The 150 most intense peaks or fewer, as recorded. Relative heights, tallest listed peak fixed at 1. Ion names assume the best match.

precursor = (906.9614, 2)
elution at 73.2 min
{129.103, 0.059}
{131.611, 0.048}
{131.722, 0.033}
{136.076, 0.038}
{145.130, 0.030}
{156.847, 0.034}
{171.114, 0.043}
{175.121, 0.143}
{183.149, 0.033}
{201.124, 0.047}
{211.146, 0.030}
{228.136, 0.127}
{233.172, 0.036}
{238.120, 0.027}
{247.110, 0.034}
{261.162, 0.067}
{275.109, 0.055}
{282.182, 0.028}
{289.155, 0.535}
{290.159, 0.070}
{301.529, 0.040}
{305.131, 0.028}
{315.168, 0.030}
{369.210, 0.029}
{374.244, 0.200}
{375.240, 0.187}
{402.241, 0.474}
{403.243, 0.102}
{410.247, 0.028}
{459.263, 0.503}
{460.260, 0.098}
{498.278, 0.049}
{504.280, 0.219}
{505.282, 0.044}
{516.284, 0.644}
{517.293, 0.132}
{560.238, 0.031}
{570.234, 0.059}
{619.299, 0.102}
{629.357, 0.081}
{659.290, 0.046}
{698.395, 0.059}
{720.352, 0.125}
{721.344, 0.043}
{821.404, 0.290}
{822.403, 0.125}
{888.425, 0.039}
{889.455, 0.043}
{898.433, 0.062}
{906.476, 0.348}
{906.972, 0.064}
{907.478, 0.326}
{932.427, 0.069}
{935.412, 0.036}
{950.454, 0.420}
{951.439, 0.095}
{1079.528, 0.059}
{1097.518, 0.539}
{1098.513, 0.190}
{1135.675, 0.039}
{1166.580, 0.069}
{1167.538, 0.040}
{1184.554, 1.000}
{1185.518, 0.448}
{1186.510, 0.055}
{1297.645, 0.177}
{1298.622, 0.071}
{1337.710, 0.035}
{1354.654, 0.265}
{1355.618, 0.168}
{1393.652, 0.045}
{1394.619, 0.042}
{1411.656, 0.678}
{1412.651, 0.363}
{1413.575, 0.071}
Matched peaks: y1 +R 175.121; y3 +SL 375.240; y4 +E 504.280; y5 +D 619.299; y6 +T 720.352; y7 +T 821.404; y8 +E 950.454; y9 +F 1097.518; y10 +S 1184.554; y11 +L 1297.645; y12 +G 1354.654; y13 +G 1411.656; b2 +[Formyl]-LF 289.155; b3 +I 402.241; b4 +G 459.263; b5 +G 516.284; b6 +L 629.357; y8-H2O 932.427; y10-NH3 1167.538; y13-H2O 1393.652; y13-NH3 1394.619; b5-H2O 498.278; b7-H2O 698.395; a2 261.162; a3 374.244; parent-NH3(2+) 898.433; int IG 171.114; int LS 201.124; int IGG 228.136; int GGLS 315.168; b2 M+1 290.159; b3 M+1 403.243; y4 M+1 505.282; y7 M+1 822.403; y9 M+1 1098.513; y13 M+1 1412.651
Rank 1: [Formyl]-LFIGGLSFETTDESLR
Estimated confidence: 90%
Close rivals: none
PTMs: formylation on the N-terminus | Chemical formula: C81H125N19O28 | Error: +7.8 ppm | Backbone bonds with an ion: 13 of 15 | Observed mass: 1811.908 Da | Order not fixed by the main ion series: L1-F2, S14-L15

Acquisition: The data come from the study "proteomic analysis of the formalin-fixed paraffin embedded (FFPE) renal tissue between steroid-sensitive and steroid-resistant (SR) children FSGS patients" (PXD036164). Taxon: Homo sapiens. Conditions of this sample: material: kidney biopsy, formalin-fixed paraffin-embedded; clinical group: focal segmental glomerulosclerosis (children). Digestion protease: trypsin. How were the spectra acquired? On Q Exactive HF, using HCD.